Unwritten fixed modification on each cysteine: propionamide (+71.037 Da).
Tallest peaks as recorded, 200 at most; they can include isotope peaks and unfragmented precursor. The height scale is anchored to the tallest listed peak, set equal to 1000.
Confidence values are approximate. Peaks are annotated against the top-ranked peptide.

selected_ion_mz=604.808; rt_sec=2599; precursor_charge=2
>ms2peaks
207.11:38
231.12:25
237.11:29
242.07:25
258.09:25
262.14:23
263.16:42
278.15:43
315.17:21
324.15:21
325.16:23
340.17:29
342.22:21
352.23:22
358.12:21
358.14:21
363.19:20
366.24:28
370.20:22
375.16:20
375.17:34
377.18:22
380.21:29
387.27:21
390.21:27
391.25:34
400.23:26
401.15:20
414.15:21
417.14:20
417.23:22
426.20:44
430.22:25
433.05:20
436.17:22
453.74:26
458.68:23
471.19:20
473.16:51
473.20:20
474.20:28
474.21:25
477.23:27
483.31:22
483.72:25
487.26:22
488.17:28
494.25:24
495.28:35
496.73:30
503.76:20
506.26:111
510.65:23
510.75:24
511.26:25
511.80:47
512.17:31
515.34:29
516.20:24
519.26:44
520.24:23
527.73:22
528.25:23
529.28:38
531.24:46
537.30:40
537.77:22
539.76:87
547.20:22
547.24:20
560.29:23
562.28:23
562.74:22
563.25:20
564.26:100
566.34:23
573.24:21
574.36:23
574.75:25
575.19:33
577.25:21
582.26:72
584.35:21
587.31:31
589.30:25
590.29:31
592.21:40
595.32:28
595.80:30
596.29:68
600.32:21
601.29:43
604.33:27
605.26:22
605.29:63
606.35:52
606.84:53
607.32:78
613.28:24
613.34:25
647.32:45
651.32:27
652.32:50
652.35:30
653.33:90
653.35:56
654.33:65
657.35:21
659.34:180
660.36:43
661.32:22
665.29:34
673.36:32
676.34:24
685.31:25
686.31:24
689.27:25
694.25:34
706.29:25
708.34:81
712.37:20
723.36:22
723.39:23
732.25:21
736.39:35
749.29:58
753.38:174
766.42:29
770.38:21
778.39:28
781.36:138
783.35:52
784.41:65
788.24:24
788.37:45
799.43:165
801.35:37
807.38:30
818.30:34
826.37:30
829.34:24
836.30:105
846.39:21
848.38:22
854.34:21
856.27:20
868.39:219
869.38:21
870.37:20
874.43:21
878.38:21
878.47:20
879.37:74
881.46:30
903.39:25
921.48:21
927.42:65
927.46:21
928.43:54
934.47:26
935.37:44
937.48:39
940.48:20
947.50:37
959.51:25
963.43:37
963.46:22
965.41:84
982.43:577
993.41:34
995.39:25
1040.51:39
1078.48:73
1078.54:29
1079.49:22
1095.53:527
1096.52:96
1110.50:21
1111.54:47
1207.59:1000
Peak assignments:
mz,ion
278.15,y2+ +MK
391.25,y3+ +L
506.26,y4+ +D
607.32,y5+ +T
781.36,y6+ +C
868.39,y7+ +S
982.43,y8+ +N
1095.53,y9+ +L
589.30,y5-H2O+
590.29,y5-NH3+
965.41,y8-NH3+
1078.48,y9-NH3+
539.76,y9-NH3++
801.35,b7-NH3+
595.80,parent-H2O++
596.29,parent-NH3++
315.17,int(LNS)
1079.49,y9-NH3+ isotope
1096.52,y9+ isotope
Call: ILNSCTDLMK - 0.99
Modified residues: only the fixed ones
Protein match: Huntingtin-interacting protein 1-related protein (HIP1R, O75146)
Location: 823-832
Precursor neutral mass: 1207.601 Da

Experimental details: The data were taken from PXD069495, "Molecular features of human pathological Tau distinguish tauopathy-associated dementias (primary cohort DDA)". The biological source of the sample is Homo sapiens. Experimental condition: material: cerebral cortex; clinical group: chronic traumatic encephalopathy; extract: sarkosyl-insoluble fraction. Digestion of the proteins employed trypsin. Mass spectrometer used: timsTOF Pro.